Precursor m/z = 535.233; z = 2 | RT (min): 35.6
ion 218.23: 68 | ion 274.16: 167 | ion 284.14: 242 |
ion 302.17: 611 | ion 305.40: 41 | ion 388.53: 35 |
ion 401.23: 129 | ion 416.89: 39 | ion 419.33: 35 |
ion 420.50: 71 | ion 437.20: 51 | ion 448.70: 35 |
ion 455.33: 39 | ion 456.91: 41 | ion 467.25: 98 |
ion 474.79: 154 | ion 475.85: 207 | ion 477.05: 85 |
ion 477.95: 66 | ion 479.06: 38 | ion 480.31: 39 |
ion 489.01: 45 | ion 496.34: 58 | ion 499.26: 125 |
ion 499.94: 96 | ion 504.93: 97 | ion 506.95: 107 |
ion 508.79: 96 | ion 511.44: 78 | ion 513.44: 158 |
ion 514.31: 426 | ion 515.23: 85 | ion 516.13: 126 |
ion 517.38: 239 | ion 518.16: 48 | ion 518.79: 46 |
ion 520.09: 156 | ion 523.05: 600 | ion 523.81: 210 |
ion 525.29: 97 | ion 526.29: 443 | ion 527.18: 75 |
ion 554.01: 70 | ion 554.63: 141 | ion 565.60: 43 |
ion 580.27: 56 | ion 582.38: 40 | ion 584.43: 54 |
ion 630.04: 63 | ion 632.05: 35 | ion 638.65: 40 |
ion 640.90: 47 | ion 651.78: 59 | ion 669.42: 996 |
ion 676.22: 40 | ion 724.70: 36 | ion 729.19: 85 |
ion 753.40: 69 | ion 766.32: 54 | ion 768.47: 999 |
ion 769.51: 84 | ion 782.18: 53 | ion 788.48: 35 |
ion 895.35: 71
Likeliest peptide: DWVDSYER (confidence 0.99)
PTMs: none | Explained intensity: 45% | Bonds covered: 6 of 7 | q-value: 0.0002 | Measured neutral mass: 1068.451 Da | Residues whose order the peaks leave open: D1-W2
Ion assignments: 274.16 is a2, 284.14 is b2-H2O, 302.17 is b2, 401.23 is b3, 467.25 is y3, 516.13 is b4, 526.29 is prec-H2O^2+, 669.42 is y5, 766.32 is b6, 768.47 is y6, 769.51 is y6 iso1, 895.35 is b7

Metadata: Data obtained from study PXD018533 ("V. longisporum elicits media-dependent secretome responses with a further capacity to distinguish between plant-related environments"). Origin (species): Verticillium longisporum. The sample: strain: Vl43; material: culture supernatant (exoproteome); medium: simulated xylem medium; time: 4 days in test medium after 4 days pre-culture. Enzyme used for proteolysis: trypsin. Spectra were acquired by CID fragmentation; the instrument was LTQ Orbitrap Velos. Fragment masses are of low resolution, good to about 0.5 m/z.